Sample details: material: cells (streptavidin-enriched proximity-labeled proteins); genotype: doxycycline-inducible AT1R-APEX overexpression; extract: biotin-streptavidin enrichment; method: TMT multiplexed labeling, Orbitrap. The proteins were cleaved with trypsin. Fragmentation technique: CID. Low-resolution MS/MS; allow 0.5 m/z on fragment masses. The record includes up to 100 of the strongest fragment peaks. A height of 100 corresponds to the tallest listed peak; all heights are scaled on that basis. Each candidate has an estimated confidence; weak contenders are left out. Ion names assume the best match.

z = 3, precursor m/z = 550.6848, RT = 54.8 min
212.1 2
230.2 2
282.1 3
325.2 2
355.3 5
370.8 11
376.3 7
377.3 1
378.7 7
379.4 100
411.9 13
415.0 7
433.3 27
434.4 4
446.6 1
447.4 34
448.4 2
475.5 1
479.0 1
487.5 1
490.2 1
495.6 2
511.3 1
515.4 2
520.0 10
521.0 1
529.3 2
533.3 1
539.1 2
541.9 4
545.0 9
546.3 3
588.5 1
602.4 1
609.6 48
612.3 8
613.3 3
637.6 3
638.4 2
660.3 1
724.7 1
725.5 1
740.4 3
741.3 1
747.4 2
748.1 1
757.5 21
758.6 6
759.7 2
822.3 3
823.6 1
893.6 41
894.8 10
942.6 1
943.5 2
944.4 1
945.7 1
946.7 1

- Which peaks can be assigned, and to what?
  y1 at 376.3, y2 at 433.3, y3 at 546.3, y5 at 757.5, y5++ at 379.4, y6++ at 415.0, y8++ at 520.0, b4 at 612.3, b6++ at 411.9, b7 at 893.6, b7++ at 447.4, b10++ at 609.6, y3-NH3 at 529.3, y5-NH3 at 740.4, prec-H2O+++ at 545.0, y1 isotope at 377.3, y2 isotope at 434.4, b4 isotope at 613.3, y5-NH3 isotope at 741.3, y5 isotope at 758.6, b7 isotope at 894.8

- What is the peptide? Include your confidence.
  * [TMT6plex]-TPLAPLAPNLGK[TMT6plex], 0.99

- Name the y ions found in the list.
  y1, y2, y3, y5, y6 and y8.

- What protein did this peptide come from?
  Neuron navigator 1 (NAV1, Q8NEY1), residues 159 to 170.

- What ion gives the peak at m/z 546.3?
  m/z 546.3 corresponds to y3, i.e. the last 3 residues (LGK), charge 1+.